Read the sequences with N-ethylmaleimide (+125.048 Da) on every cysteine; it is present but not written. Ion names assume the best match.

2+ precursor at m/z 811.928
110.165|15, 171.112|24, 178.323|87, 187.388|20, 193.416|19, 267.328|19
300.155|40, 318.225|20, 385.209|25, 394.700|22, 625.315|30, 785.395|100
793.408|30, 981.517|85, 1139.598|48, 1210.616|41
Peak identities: 171.112 = b2 | 300.155 = b3 | 385.209 = internal AELA | 785.395 = y8 | 981.517 = y10 | 1139.598 = y12 | 1210.616 = y13
Interpretation: VAELAGTPVPGYHAVAA
Probability: 90%
Runners-up: none in contention
Matched intensity: 58%; Backbone bonds with an ion: 6 of 16; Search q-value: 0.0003

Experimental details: The study's record names Yarrowia lipolytica and Rhodotorula toruloides. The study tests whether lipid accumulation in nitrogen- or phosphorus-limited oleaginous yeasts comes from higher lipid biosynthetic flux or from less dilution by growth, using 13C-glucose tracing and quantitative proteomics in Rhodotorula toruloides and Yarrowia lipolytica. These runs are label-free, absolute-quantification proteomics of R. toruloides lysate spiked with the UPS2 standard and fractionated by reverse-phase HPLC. enzyme=trypsin. The peptide ions were fragmented by HCD.